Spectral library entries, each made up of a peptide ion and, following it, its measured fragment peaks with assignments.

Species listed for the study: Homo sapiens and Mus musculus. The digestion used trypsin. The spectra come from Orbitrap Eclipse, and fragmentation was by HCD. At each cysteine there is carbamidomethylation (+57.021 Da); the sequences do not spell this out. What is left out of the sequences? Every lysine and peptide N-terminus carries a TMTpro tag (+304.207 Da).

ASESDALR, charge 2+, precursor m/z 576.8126
136.08 6
157.13 5 AL-CO internal
158.09 12 y1-NH3
173.13 3
175.12 62 y1
181.48 18
185.13 3 AL internal
199.07 3 SE-H2O internal
217.08 4 SE internal
226.12 5
230.17 7
233.18 6
271.18 8 y2-NH3
274.10 5 SDA internal
288.20 4 y2
305.21 9 tag ion
324.20 3
342.21 6 y3-NH3
346.72 3
348.26 3 a1
359.24 79 y3
376.25 11 b1
419.14 3 SESD internal
433.27 9
451.32 6
457.24 5 y4-NH3
463.28 6 b2
470.24 4
472.17 3
474.27 4 y4
490.18 4
490.80 3
508.34 8
532.34 3
552.28 4
561.30 20 y5
567.81 3 prec-H2O++
592.33 7 b3
595.37 11
633.25 3
646.38 4
665.36 3
666.36 4
679.36 3 b4
691.30 4
692.43 4
749.45 4
777.37 7 y7
794.38 41 b5
837.43 3 a6
848.41 5
865.42 19 b6
902.42 3
905.43 3
920.45 6
923.45 5
973.47 7
974.46 23
977.47 6
980.48 8
991.48 100
995.49 25
997.50 36
1020.48 6
Reliability: 99%

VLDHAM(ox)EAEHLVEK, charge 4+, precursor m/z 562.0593
120.08 22
136.08 15
175.12 6
181.48 44
181.48 6
185.16 6
221.10 7
223.16 8 HL-CO internal
230.17 13
233.18 15
251.15 6 HL internal
267.11 6 EH internal
277.09 6 M(ox)E internal
305.21 26 tag ion
323.22 6
348.12 7 AM(ox)E internal
371.23 19
376.22 8 b4-H2O++
376.29 7 a1
385.23 48 b4++
388.29 9
404.28 25 b1
418.30 16
420.24 6
420.75 34 b5++
451.32 82 y1
462.27 15
463.91 8
475.91 23
485.24 16 b10+++
494.27 30 b6++
517.37 13 b2
526.79 23
533.33 5
544.79 11
549.78 6 b7-H2O++
558.79 48 b7++
565.37 14
580.36 89 y2
594.31 52 b8++
604.36 5
609.39 6
612.83 5
621.26 7
626.83 40
632.39 100 b3
644.83 8
649.82 5 b9-H2O++
658.83 76 b9++
662.37 9
679.43 67 y3
681.36 6
685.26 6
695.36 8
709.42 6
713.36 10
727.36 15 b10++
728.43 9
749.40 8
769.45 17 b4
792.51 17 y4
840.49 12 b5
1252.65 8 b9-CH4SO
1316.65 7 b9
Reliability: 99%

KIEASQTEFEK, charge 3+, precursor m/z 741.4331
120.08 13 immonium F
175.12 14
179.17 11
181.47 24
181.48 18
230.17 45
232.18 15
233.18 43
270.11 8
305.21 64 tag ion
355.26 10
357.14 9
362.24 8
369.26 16 b1++
388.29 25
390.30 17
400.15 10
418.30 19
425.80 10 b2++
451.32 100 y1
472.32 23
476.33 10
490.33 29 b3++
505.77 9
525.84 12 b4++
562.35 12 y2-H2O
569.36 14 b5++
576.38 13
579.38 13
580.36 40 y2
582.40 8
619.39 12
624.38 7 b6-H2O++
633.39 18 b6++
683.91 13 b7++
709.92 15
727.43 39 y3
737.52 22 b1
739.43 8 b8-H2O++
748.43 21 b8++
749.48 9
818.51 10
819.51 11
856.47 17 y4
933.55 9
957.52 22 y5
979.64 12 b3
1031.08 11
1031.58 17
1034.09 7
1034.59 12
1064.55 18
1172.61 10 y7
1243.65 10 y8
1257.69 10
1320.71 16
1321.70 29
1324.71 11
1326.72 14
1327.72 17
1485.78 8 y10
1900.01 15
1911.04 7
1913.04 10
Reliability: 99%

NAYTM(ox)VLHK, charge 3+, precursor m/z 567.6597
120.08 5
136.08 29 immonium Y
156.08 5
175.12 6
181.47 12
181.48 6
230.17 16
233.18 11
251.15 8 LH internal
294.69 48 y2++
305.21 28 tag ion
313.19 5
321.70 4
351.24 9 y3++
368.70 28
377.71 11
388.29 17
391.26 8 a1
410.22 8
418.30 6
419.26 23 b1
427.24 6
429.28 7
434.26 6
442.22 6
450.32 5
451.32 100 y1
452.28 6
454.76 5
462.30 10 a2
472.29 18 b2-H2O
490.29 64 b2
570.37 6 y2-H2O
577.33 7
587.38 5
588.38 77 y2
625.36 10 a3
653.36 44 b3
663.34 5
676.40 7
683.41 5
701.46 29 y3
710.38 12
726.41 5 a4
736.40 47 b4-H2O
738.42 6
741.43 5
754.41 47 b4
790.43 5
800.53 7 y4
819.43 6
837.44 37 b5-CH4SO
883.57 7 y5-CH4SO
901.44 25 b5
908.51 5
936.51 22 b6-CH4SO
973.55 13
976.56 6
978.57 6
979.57 9
984.62 7 y6-CH4SO
1000.51 10 b6
1049.59 9 b7-CH4SO
1314.69 6
Reliability: 99%

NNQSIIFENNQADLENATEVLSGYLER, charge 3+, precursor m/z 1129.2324
120.08 21 immonium F
136.08 12 immonium Y
158.09 8 y1-NH3
175.12 43 y1
181.47 8
181.48 56
201.12 13 SI internal
226.08 13 EN-H2O internal
229.09 7 NN internal
229.12 8 DL internal
231.10 9 TE internal
233.16 7
243.11 7 NQ internal
243.13 9 LE internal
244.09 8 EN internal
249.12 10 FE-CO internal
252.10 7
269.12 14
277.12 10 FE internal
287.14 12 y2-NH3
297.12 7
304.16 8 y2
305.21 8 tag ion
308.12 14 SGY internal
315.13 7 QAD internal
323.10 15
340.13 13
357.15 7 NNQ internal
357.18 13
365.69 30
393.21 6
400.22 8 y3-NH3
417.25 15 y3
419.26 23 b1
533.30 21 b2
550.33 9
580.31 7 y4
633.36 13 a3
637.33 21 y5
661.36 42 b3
720.40 20 a4
724.36 35 y6
730.38 47 b4-H2O
731.37 10 b4-NH3
748.39 98 b4
833.48 34 a5
837.44 37 y7
843.46 24 b5-H2O
844.45 11 b5-NH3
861.47 100 b5
936.51 27 y8
946.56 8 a6
957.53 7 b6-NH3
974.56 71 b6
1065.56 18 y9
1121.63 15 b7
1166.60 30 y10
1237.64 17 y11
1250.67 9 b8
1351.68 26 y12
1462.72 6 y13-H2O
1480.72 17 y13
1593.81 12 y14
1708.83 10 y15
Reliability: 99%